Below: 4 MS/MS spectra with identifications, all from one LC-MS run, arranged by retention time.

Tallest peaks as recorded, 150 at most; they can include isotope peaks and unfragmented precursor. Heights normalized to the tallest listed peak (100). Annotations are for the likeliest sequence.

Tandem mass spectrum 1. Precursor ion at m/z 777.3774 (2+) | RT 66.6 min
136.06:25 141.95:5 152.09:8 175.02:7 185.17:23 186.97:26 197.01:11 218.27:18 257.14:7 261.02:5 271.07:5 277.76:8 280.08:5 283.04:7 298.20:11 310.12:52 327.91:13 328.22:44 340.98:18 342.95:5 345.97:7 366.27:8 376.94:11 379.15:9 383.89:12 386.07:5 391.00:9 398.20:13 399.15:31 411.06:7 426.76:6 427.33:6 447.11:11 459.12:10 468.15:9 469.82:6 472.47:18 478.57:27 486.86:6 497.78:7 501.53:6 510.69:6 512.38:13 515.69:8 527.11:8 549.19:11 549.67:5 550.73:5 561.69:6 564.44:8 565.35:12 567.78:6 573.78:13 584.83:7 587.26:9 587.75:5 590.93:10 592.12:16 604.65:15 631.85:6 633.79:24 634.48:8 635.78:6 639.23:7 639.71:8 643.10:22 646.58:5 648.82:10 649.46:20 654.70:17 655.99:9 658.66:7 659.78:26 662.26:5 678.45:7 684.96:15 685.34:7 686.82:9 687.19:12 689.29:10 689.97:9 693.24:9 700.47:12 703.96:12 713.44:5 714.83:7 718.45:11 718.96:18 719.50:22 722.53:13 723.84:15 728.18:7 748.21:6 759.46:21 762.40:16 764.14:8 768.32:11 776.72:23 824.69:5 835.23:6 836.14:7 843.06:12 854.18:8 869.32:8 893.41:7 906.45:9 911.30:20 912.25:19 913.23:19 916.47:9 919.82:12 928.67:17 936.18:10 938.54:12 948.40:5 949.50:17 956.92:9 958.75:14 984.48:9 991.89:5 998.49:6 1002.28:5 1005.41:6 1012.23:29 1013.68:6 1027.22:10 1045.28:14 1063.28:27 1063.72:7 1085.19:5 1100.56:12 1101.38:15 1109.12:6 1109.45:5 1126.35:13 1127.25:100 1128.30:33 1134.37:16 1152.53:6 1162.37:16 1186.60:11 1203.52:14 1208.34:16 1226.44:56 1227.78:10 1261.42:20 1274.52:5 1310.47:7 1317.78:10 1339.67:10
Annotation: y1 at 175.02, a2 at 186.97, b2-H2O at 197.01, y3-H2O at 271.07, b3-H2O at 310.12, b3 at 328.22, a4 at 399.15, b6 at 643.10, precursor-H2O^2+ at 768.32, y8-H2O at 836.14, y8 at 854.18, y9 at 911.30, b9 at 916.47, y10 at 1012.23, y11-H2O at 1109.45, y11 at 1127.25, y11 isotope at 1128.30, y12 at 1226.44, y13 at 1339.67
Suggested sequence: ITLVDTGSETM[+15.9949]TGGR, 99%
Mods: oxidation on M11 | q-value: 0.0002 | Residues the ladder does not order: I1-T2, S8-E9, T10-G14

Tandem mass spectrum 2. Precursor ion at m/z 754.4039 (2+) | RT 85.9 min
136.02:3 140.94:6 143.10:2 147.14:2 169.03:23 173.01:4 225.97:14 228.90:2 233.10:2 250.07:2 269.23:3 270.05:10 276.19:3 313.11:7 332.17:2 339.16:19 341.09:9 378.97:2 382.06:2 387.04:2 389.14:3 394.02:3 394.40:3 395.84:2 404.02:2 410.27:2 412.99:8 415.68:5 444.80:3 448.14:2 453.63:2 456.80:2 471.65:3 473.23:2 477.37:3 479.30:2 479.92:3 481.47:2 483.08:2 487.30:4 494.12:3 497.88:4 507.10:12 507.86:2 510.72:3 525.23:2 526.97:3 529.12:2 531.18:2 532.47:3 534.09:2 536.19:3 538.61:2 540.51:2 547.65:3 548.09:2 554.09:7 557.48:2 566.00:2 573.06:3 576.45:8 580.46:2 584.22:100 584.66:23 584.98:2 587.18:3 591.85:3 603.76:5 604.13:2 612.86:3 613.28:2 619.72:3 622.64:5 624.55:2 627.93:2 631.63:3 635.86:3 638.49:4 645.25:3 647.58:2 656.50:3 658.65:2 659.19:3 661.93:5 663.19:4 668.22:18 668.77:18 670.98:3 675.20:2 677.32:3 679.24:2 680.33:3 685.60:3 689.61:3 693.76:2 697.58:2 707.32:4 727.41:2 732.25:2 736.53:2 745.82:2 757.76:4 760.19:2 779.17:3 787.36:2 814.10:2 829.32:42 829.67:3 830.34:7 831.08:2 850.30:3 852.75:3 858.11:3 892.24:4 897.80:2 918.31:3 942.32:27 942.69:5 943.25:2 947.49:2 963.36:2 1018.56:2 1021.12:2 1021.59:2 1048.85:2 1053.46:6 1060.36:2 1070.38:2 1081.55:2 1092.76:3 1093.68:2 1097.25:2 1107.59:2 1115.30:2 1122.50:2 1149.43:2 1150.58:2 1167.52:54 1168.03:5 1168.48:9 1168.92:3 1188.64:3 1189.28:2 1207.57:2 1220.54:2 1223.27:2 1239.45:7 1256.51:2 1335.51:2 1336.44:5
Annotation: y1 at 147.14, b2 at 173.01, b3 at 270.05, y2 at 276.19, a4 at 313.11, b4 at 341.09, y3 at 389.14, y10^2+ at 584.22, y12^2+ at 668.77, y6 at 732.25, y7 at 829.32, y8 at 942.32, y9-NH3 at 1053.46, y10 at 1167.52, y11-H2O at 1220.54
Suggested sequence: TAPAPQLPDEVIEK, 99%
Mods: none | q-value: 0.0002 | Residues the ladder does not order: T1-A2, P5-Q6, D9-V11

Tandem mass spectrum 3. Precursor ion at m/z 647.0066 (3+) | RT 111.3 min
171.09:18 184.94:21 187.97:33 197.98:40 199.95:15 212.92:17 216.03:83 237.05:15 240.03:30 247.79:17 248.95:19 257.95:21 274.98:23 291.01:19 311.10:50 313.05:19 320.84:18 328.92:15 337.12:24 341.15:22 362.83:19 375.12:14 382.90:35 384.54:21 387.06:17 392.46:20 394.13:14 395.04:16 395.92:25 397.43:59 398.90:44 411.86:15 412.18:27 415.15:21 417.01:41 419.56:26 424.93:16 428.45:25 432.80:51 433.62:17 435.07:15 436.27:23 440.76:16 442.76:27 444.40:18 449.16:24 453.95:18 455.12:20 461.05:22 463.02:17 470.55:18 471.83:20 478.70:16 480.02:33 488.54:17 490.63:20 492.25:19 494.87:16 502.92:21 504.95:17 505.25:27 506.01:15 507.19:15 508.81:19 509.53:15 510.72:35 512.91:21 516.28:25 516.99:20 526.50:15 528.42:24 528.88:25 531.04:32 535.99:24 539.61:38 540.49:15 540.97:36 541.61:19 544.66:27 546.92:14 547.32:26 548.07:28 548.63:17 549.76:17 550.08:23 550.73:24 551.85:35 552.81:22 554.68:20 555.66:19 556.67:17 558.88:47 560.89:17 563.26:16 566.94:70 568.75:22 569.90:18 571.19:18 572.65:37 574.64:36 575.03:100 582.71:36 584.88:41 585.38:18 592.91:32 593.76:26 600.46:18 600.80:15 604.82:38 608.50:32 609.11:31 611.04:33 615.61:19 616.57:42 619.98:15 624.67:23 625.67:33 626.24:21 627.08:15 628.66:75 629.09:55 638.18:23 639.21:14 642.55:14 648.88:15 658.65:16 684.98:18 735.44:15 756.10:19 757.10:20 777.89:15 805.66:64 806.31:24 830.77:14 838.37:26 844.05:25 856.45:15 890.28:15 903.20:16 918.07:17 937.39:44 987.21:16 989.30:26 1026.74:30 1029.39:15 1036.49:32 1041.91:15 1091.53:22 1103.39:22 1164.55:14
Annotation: a2 at 187.97, b2 at 216.03, b5 at 540.97, y18^3+ at 609.11, y6 at 638.18, y16^2+ at 805.66, y8 at 838.37, b9 at 903.20, y9 at 937.39, y10 at 1036.49
Suggested sequence: NTLPDGASFVVAEGHLVGR, 99%
Mods: none | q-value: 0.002 | Residues the ladder does not order: P4-D5, G6-F9, A12-E13, G14-R19

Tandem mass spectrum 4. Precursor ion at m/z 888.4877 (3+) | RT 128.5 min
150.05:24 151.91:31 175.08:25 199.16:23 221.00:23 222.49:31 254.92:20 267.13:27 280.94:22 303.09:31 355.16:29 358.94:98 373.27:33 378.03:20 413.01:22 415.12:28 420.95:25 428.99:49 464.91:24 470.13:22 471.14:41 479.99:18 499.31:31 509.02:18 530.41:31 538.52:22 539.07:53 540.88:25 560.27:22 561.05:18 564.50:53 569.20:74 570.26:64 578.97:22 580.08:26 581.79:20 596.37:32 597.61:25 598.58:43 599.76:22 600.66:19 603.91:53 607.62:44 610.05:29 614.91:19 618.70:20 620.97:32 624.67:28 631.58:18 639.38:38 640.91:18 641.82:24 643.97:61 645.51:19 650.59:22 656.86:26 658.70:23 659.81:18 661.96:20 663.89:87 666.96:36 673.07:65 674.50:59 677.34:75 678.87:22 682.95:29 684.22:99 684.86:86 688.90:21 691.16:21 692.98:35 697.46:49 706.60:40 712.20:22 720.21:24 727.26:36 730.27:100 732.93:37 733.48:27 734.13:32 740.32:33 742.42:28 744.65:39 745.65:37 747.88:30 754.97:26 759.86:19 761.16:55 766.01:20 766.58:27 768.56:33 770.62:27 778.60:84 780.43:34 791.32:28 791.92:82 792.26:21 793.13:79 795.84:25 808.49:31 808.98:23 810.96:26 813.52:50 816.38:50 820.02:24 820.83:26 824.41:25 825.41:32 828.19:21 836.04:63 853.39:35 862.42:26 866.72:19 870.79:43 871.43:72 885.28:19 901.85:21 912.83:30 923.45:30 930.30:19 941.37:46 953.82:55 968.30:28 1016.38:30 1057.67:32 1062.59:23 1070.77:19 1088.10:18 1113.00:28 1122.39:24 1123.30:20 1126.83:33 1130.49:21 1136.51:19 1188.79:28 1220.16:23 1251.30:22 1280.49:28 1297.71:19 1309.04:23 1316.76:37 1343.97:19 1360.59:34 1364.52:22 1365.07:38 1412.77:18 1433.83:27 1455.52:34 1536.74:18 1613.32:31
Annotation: y1 at 175.08, y2 at 303.09, b4 or b8^2+ at 413.01, y8^2+ at 415.12, y5 at 560.27, b6 at 569.20, y6 at 673.07, y14^2+ at 706.60, y7 at 730.27, b14^2+ at 740.32, b15^2+ at 768.56, b8 at 824.41, b16^2+ at 825.41, b22^2+ at 1088.10, b11 at 1136.51, y14 at 1412.77
Suggested sequence: LIVSVGRVPNTDNLGLDAVGLAADQR, 90%
Mods: none | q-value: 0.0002 | Residues the ladder does not order: L1-G6, R7-V8, P9-T11, N13-L14, D17-A18, A23-D24

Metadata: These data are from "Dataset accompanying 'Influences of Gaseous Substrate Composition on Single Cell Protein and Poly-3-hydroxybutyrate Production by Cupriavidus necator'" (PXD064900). Source species: Cupriavidus necator H16. Cupriavidus necator was grown in bioreactors on different H2:CO2 gas ratios (1:1, 3:1, 8:1) to study single cell protein and PHB production. Cell pellets were sampled on days 0, 1 and 7 for label-free proteomics to compare protein expression across gas ratios and time. The digest was prepared with trypsin. The mass spectrometer was Orbitrap Fusion Lumos. Fragment m/z values are accurate only to about 0.5.